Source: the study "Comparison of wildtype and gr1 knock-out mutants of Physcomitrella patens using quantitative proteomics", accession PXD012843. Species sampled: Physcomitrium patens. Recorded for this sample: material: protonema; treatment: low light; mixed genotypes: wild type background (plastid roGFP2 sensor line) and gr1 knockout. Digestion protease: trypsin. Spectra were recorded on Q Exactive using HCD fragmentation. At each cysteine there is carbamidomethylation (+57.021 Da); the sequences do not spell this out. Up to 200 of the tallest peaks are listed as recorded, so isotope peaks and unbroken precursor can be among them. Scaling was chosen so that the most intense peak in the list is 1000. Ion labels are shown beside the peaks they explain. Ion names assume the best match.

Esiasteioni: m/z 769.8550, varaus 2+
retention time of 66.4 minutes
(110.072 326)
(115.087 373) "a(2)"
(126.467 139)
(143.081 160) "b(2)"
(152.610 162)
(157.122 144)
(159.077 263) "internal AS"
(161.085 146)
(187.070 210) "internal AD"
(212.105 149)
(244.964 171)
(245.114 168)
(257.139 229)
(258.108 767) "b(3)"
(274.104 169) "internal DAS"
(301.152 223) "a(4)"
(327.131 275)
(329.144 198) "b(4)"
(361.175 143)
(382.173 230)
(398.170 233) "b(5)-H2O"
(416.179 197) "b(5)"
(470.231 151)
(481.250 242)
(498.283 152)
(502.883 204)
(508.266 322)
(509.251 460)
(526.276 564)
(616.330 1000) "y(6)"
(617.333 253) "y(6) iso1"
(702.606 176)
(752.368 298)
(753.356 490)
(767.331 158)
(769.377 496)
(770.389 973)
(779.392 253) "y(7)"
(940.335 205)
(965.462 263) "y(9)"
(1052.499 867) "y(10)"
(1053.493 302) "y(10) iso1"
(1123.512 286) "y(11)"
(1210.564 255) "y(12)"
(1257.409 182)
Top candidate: AADASASDAYPEGSVK
Estimated confidence: very high
Modifications: none
Share of listed intensity explained: 46%
Protein's organism: Physcomitrium patens
Precursor neutral mass: 1537.695 Da
Specificity: one end was not made by the enzyme
Residues the ladder does not order: D8-A9, P11-K16